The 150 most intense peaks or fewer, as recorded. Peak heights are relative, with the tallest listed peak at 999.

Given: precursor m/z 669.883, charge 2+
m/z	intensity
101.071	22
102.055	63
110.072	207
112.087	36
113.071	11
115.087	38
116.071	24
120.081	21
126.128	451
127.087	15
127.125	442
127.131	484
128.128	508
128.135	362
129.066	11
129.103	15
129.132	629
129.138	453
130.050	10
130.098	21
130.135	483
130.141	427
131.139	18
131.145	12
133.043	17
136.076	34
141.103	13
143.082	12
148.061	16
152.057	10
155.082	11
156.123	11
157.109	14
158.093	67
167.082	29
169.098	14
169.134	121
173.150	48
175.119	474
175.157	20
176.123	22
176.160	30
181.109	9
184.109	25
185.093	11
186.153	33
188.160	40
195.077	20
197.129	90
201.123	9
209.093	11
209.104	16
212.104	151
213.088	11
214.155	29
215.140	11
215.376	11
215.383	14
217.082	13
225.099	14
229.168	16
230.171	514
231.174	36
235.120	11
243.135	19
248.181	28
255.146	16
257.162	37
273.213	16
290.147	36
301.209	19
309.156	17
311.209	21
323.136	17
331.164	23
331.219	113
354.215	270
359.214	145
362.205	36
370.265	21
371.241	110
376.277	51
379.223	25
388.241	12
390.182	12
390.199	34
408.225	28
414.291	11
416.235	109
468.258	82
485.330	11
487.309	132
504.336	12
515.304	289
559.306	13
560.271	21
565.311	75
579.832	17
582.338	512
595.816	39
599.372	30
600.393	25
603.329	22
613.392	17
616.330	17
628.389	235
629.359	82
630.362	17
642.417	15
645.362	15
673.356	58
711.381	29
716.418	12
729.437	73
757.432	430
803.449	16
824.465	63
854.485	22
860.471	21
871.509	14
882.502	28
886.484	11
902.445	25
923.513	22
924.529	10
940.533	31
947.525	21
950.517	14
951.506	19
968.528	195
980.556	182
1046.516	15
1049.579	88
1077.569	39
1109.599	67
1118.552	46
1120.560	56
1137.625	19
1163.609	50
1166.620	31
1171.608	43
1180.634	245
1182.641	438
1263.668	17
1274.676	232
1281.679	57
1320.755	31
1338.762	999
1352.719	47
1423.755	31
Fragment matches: 175.119 -> y1, 371.241 -> y3, 582.338 -> y5, 711.381 -> y6, 824.465 -> y7, 980.556 -> y9, 359.214 -> b1, 416.235 -> b2, 515.304 -> b3, 628.389 -> b4, 757.432 -> b5, 854.485 -> b6, 968.528 -> b7, 157.109 -> y1-18, 158.093 -> y1-17, 257.162 -> y2-17, 354.215 -> y3-17, 468.258 -> y4-17, 565.311 -> y5-17, 950.517 -> b7-18, 951.506 -> b7-17, 331.219 -> a1, 388.241 -> a2, 487.309 -> a3, 600.393 -> a4, 729.437 -> a5, 940.533 -> a7, 1338.762 -> prec, 169.134 -> internal PV-28, 184.109 -> internal PN-28, 197.129 -> internal PV, 212.104 -> internal PN, 215.140 -> internal LE-28, 243.135 -> internal LE, 309.156 -> internal PNP, 408.225 -> internal PNPV, 102.055 -> imm. E, 112.087 -> imm. R-17, 230.171 -> tag ion, 126.128 -> reporter ion, 127.125 -> reporter ion, 127.131 -> reporter ion, 128.128 -> reporter ion, 128.135 -> reporter ion, 129.132 -> reporter ion, 129.138 -> reporter ion, 130.135 -> reporter ion, 130.141 -> reporter ion, 131.139 -> reporter ion, 131.145 -> reporter ion, 176.123 -> y1 M+1, 231.174 -> tag ion M+1
Top candidate: [TMT6plex]-EGVLEPNPVR (prob. 0.99)
Calculated mass: 1337.7506 Da | Bonds covered: 8 of 9 | From protein: Coiled-coil domain-containing protein 9 (CCDC9, Q9Y3X0) | Taxon: Homo sapiens | Neutral mass: 1337.751 Da

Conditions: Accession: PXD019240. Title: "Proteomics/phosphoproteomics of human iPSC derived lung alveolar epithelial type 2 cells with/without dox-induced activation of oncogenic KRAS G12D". The biological source of the sample is Homo sapiens. Peptides were produced with trypsin as the protease. Which instrument? Q Exactive HF-X. Fragment peaks have been charge-reduced to 1+ wherever their charge could be determined.